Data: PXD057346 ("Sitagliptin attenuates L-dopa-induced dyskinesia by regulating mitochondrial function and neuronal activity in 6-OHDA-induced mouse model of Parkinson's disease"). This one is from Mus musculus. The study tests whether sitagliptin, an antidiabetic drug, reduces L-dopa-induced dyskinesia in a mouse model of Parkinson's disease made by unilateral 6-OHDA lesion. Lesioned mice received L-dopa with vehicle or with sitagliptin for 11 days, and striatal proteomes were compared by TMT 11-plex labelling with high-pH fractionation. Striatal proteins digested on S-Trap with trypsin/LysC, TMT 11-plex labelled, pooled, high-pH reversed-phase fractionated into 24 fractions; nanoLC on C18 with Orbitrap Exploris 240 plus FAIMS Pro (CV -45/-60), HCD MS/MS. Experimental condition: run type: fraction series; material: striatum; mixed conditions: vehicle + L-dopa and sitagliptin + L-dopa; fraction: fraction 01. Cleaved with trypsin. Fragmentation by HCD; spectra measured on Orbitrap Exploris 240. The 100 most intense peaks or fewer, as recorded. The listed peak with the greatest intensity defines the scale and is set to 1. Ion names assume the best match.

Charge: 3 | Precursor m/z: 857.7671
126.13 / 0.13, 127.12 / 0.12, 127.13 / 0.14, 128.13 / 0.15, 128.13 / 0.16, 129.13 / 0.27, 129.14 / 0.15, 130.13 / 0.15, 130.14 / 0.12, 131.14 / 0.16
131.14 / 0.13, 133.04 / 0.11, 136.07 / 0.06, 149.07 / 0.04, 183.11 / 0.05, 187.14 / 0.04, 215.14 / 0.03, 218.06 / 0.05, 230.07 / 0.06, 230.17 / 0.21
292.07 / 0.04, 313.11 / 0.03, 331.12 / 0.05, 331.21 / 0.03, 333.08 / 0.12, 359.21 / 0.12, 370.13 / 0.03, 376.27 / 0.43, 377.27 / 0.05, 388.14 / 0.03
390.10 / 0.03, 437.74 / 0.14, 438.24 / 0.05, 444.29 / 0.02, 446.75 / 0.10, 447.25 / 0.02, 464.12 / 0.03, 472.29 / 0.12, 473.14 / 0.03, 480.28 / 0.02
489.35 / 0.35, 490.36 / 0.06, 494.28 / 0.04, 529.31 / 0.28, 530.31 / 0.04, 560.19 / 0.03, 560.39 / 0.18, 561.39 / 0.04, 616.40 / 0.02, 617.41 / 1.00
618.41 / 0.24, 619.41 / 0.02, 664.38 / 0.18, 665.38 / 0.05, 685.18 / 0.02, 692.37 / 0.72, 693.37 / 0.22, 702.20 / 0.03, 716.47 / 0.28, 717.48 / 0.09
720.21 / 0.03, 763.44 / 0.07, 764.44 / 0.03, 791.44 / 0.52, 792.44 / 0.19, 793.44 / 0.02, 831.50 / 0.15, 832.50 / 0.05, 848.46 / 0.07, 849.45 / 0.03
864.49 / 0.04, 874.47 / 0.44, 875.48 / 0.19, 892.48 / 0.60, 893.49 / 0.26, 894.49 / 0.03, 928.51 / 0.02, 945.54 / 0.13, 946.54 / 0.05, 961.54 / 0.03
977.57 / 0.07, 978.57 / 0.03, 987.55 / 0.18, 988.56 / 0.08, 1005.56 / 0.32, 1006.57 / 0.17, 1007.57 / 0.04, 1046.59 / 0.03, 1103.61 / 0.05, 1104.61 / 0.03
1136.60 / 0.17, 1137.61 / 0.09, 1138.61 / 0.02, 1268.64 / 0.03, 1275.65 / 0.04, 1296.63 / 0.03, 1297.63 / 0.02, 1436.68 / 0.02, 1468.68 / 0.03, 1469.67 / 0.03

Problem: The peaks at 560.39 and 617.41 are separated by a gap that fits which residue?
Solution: They sit 57.02 apart, and that matches glycine (G) (residue mass 57.02).

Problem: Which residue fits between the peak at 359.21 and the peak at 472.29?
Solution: The peaks are 113.08 apart, matching leucine or isoleucine (L/I) with residue mass 113.08.

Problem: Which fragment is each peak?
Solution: 617.41 (y_4) | 692.37 (b_4) | 892.48 (b_6) | 791.44 (b_5) | 874.47 (b_6-H2O) | 376.27 (y_1) | 489.35 (y_2) | 1005.56 (b_7) | 716.47 (y_5) | 529.31 (b_3) | 129.13 (reporter ion) | 893.49 (b_6 isotope) | 618.41 (y_4 isotope) | 693.37 (b_4 isotope) | 230.17 (intact tag) | 875.48 (b_6-H2O isotope) | 792.44 (b_5 isotope) | 664.38 (a_4) | 560.39 (y_3) | 987.55 (b_7-H2O) | 1136.60 (b_8) | 1006.57 (b_7 isotope) | 131.14 (reporter ion) | 128.13 (reporter ion) | 129.14 (reporter ion) | 130.13 (reporter ion) | 831.50 (y_6) | 128.13 (reporter ion) | 127.13 (reporter ion) | 945.54 (y_7) | 126.13 (reporter ion) | 131.14 (reporter ion) | 333.08 (int C[+57.0215]GD) | 130.14 (reporter ion) | 359.21 (b_1) | 127.12 (reporter ion) | 472.29 (b_2) | 133.04 (imm. C(cam)) | 1137.61 (b_8 isotope) | 717.48 (y_5 isotope) | 988.56 (b_7-H2O isotope) | 763.44 (a_5) | 977.57 (a_7) | 230.07 (int ND) | 136.07 (imm. Y) | 490.36 (y_2 isotope) | 377.27 (y_1 isotope) | 832.50 (y_6 isotope) | 946.54 (y_7 isotope) | 1103.61 (y_9) | 331.12 (int TND) | 218.06 (int C[+57.0215]G) | 665.38 (a_4 isotope) | 1275.65 (y_11) | 530.31 (b_3 isotope) | 561.39 (y_3 isotope) | 864.49 (a_6) | 1007.57 (b_7 2nd isotope) | 292.07 (int MC[+57.0215]) | 187.14 (int TL-CO) | 390.10 (int C[+57.0215]GDG) | 313.11 (int TND-H2O) | 978.57 (a_7 isotope) | 331.21 (a_1) | 464.12 (int MC[+57.0215]GD) | 894.49 (b_6 2nd isotope) | 1468.68 (b_11) | 215.14 (int TL) | 388.14 (int DGTN) | 764.44 (a_5 isotope) | 1104.61 (y_9 isotope) | 1296.63 (b_9) | 1469.67 (b_11 isotope) | 1268.64 (a_9) | 1046.59 (y_8) | 444.29 (a_2) | 1297.63 (b_9 isotope) | 619.41 (y_4 2nd isotope) | 793.44 (b_5 2nd isotope) | 928.51 (y_7-NH3) | 1138.61 (b_8 2nd isotope)

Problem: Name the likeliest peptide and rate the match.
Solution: [+229.1629]-ELGYVTLMC[+57.0215]GDGTNDVGALK[+229.1629]
Posterior probability: 99%

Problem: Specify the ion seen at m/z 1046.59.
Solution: The identity of the m/z 1046.59 peak is y_8: the last 8 residues (TNDVGALK), charge 1+.

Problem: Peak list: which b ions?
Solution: b1, b2, b3, b4, b5, b6, b7, b8, b9 and b11.